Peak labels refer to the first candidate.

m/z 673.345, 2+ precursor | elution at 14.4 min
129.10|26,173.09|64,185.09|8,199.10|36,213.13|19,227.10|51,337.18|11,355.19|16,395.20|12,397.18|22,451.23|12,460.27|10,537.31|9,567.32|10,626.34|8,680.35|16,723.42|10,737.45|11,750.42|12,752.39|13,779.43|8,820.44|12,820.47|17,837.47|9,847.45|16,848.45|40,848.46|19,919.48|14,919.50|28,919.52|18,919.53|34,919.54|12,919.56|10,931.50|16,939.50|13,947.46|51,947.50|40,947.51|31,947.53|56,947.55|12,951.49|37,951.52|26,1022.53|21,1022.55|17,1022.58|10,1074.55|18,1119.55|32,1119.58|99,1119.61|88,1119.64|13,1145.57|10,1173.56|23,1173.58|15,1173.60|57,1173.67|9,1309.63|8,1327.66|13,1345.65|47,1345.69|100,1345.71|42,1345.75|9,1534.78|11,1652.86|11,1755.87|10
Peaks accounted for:
mz,ion
173.09,y2
750.42,y8
837.47,y9
951.49,y11
1022.53,y12
1119.58,y13
227.10,b2
395.20,b4
752.39,b8
1074.55,b12
1173.60,b13
820.44,y9-NH3
199.10,a2
1345.69,p
Shortlist:
1) PEPAGGSRPGPAVPG: secure
Modified residues: none
Explained intensity: 35%
Bonds covered: 8 of 14
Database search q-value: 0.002
Protein match: CKLF-like MARVEL transmembrane domain-containing protein 3 (CMTM3, Q96MX0)
Protein positions: 12-26
Stretches of unproven order: P1-E2, P9-A12, P14-G15

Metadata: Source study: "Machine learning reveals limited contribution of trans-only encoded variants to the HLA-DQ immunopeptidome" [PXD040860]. The biological source of the sample is Homo sapiens. The sample: run type: fraction series; strain: IHW09043; material: HLA-homozygous B lymphoblastoid cells; medium: RPMI with 15% fetal bovine serum and sodium pyruvate; extract: HLA-DQ-bound peptides (SPVL3 antibody affinity eluate); fraction: RP-HPLC fraction 16. The peptides went into the measurement without being digested by a protease. The spectra were recorded on TripleTOF 5600.